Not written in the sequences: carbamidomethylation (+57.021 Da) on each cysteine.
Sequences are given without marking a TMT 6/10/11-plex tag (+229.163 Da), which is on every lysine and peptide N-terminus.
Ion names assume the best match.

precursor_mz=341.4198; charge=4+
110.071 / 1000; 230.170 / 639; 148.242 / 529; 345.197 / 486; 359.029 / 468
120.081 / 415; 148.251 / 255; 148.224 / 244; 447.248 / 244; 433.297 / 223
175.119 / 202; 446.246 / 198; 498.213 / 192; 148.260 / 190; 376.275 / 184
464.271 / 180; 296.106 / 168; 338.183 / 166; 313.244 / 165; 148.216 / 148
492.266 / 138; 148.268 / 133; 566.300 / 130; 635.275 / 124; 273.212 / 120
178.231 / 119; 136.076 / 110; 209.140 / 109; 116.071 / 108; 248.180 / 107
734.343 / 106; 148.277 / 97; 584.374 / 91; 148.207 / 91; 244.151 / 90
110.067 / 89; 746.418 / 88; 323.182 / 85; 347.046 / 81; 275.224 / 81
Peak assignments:
y1 175.12
y2 338.18
y3 498.21
y4 635.28
y5 734.34
b1 345.20
b2 492.27
a2 464.27
H immonium 110.07
F immonium 120.08
Y immonium 136.08
whole tag 230.17
Best candidate: DFHVHCYR
Conf.: very strong, 99%
Mods: only the fixed ones
Elemental formula: C58[13C]4H88N17[15N]O15S
Intensity explained: 45%
Backbone bonds with an ion: 7 of 7
Source protein: LIM zinc-binding domain-containing protein (LPP, A0ABI8AAJ6)
Location: 586-593

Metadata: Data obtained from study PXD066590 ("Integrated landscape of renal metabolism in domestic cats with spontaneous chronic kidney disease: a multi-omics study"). Sample species: Felis catus. The sample: material: kidney medulla. Protease: trypsin. Instrument used: Orbitrap Fusion Lumos.